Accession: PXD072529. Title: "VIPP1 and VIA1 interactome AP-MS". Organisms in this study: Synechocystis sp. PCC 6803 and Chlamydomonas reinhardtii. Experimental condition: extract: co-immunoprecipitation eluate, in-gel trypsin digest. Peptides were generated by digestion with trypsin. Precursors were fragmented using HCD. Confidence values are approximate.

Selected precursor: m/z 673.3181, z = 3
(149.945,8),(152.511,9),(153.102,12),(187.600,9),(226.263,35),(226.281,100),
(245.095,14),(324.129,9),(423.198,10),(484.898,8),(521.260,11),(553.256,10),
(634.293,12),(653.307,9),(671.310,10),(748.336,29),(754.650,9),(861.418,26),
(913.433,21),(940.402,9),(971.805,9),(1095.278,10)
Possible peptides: {"EGHVFTIEPM(ox)INEGSWR": "highly likely"}
Monoisotopic mass: 2016.9364 Da
Share of listed intensity explained: 39%
Bonds covered: 7 of 16
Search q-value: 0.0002
Source protein: Methionine aminopeptidase (CHLRE_06g279750v5, A8J1Z0)
Residues: 315-331
Protein's organism: Chlamydomonas reinhardtii
Observed mass: 2016.932 Da
Explained peaks: y_6 (748.336), y_7 (861.418), b_8 (913.433), y_5 (634.293), y_9-CH4SO²⁺ (521.260), b_4 (423.198), b_6 (671.310), y_9²⁺ (553.256), b_6-H2O (653.307), b_3 (324.129)